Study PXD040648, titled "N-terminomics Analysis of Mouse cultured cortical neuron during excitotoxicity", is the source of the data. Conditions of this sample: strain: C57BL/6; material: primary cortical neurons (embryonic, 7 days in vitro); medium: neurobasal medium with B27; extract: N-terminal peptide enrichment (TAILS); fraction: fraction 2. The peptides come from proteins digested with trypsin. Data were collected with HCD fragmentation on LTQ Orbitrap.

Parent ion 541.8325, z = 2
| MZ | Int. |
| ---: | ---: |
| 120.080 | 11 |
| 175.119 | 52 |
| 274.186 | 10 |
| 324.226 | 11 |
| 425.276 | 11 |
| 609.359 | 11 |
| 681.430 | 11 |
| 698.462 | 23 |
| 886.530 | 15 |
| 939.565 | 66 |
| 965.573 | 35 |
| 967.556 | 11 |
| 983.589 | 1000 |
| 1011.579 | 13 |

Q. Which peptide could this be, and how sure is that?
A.
* [+28.0313]-APSTPLLTVR, 0.90

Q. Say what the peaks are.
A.
* 175.119 = y1
* 274.186 = y2
* 698.462 = y6
* 886.530 = y8
* 983.589 = y9
* 681.430 = y6-NH3
* 965.573 = y9-H2O
* 324.226 = int. PLL
* 425.276 = int. TPLL
* 609.359 = int. PSTPLL

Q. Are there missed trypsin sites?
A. Count: 0.

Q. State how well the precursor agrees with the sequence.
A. From the calculated m/z, 541.8320, an error of +0.8 ppm follows.